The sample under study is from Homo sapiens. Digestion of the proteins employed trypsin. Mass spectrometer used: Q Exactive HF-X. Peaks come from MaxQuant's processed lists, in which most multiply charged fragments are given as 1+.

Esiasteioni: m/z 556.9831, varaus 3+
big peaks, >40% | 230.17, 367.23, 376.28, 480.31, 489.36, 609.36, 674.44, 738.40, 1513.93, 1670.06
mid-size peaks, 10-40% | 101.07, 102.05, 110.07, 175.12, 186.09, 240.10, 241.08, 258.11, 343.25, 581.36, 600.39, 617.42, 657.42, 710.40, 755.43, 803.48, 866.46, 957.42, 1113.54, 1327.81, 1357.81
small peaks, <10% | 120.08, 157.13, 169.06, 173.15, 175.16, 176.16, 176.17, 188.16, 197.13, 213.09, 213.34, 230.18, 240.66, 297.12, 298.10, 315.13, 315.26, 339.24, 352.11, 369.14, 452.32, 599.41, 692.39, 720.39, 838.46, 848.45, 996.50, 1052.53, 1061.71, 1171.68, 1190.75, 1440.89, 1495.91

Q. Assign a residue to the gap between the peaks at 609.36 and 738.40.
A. Subtraction gives 129.04, which matches the residue mass of glutamate (E) (129.04).

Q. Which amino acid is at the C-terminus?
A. K, lysine.

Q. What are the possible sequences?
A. [TMT6plex]-HLEEQEGQLK[TMT6plex], probability 0.99

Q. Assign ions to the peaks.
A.
immonium Q: 101.07
immonium E: 102.05
immonium H: 110.07
internal GQ: 186.09
cleaved tag: 230.17
internal EQ-H2O: 240.10
b2++: 240.66
internal EQ: 258.11
internal QEG-H2O: 297.12
internal QEG: 315.13
a1+: 339.24
b1+: 367.23
y1+: 376.28
a2+: 452.32
b2+: 480.31
y2+: 489.36
a3+: 581.36
y3-H2O+: 599.41
y3-NH3+: 600.39
b3+: 609.36
y3+: 617.42
y4-NH3+: 657.42
y4+: 674.44
a4+: 710.40
b4-H2O+: 720.39
b4+: 738.40
y5+: 803.48
a5+: 838.46
b5-H2O+: 848.45
b5+: 866.46
b7+: 1052.53